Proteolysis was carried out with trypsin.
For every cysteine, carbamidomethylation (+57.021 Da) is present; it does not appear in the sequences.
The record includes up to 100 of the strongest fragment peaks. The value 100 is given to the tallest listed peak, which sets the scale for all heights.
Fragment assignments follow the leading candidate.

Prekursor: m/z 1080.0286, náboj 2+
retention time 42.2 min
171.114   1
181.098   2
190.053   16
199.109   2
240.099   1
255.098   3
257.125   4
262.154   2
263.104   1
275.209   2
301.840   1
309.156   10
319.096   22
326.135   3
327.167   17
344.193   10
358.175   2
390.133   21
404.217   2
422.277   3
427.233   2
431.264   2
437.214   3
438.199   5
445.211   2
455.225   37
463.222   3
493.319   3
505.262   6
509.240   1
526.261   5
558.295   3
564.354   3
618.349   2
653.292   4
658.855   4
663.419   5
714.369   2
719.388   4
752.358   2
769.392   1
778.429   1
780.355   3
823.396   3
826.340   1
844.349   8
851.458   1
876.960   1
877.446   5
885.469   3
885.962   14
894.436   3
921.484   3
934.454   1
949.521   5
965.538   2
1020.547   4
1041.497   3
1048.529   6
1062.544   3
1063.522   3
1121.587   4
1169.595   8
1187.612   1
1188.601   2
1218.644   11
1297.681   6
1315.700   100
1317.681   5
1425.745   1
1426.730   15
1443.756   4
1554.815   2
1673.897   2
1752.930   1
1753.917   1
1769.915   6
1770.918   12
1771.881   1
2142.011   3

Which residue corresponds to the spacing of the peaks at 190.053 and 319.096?
Measured gap 129.043 versus residue mass 129.043: a match to glutamate (E).

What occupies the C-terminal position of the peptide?
K = lysine.

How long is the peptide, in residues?
20 residues in total.

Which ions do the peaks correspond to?
171.11 int VA | 181.10 int PT-18 | 190.05 b1 | 199.11 int PT | 255.10 b2-64 | 257.13 int QQ | 275.21 y2 | 309.16 int PTQ-18 | 319.10 b2 | 326.14 b3-64 | 327.17 int PTQ | 390.13 b3 | 422.28 y3 | 455.23 int PTQQ | 493.32 y4 | 564.35 y5 | 663.42 y6 | 780.36 b7-64 | 826.34 b7-18 | 844.35 b7 | 876.96 y17-17^2 | 885.47 y17^2 | 949.52 y9 | 1020.55 y10 | 1121.59 y11 | 1218.64 y12 | 1297.68 y13-18 | 1315.70 y13 | 1425.75 y14-18 | 1426.73 y14-17 | 1443.76 y14 | 1769.92 y17 | 1770.92 y17 isotope

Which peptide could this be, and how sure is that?
[+42.0106]-M[+15.9949]EAPTQQPPTAGNDVAAFKK (0.99)